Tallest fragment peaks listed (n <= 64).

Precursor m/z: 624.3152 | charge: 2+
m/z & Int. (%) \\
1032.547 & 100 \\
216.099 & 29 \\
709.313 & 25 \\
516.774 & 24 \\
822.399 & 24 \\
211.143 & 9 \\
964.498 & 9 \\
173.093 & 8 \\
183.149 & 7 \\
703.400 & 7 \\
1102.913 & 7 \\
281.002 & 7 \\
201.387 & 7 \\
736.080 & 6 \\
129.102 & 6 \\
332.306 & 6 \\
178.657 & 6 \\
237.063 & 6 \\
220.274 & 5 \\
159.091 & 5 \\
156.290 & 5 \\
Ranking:
  SQPLLC(cam)LTC(cam)R (90%)
Modified residues: carbamidomethylation on C6 and carbamidomethylation on C9 | Calculated mass: 1246.6162 Da | Precursor error: -0.3 ppm | Protein match: RING-type E3 ubiquitin transferase (LOC113504135, A0A7E5WMW4) | Protein positions: 352-361 | Species: Trichoplusia ni | Neutral mass: 1246.616 Da
Matched peaks:
709.313 → y(5)
822.399 → y(6) +L
1032.547 → y(8) +PL
516.774 → y(8)(2+)
216.099 → b(2) +SQ
183.149 → int. PL-CO
211.143 → int. PL

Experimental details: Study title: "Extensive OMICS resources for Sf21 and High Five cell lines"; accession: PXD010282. The study covers Spodoptera frugiperda and Trichoplusia ni. Experimental condition: strain: High Five; material: cells; extract: tryptic peptides, high pH reversed-phase prefractionated; method: MaxQuant Andromeda peak list, HCD FTMS. The sample was digested using trypsin. Charge deconvolution was applied to those fragments whose charge was readable.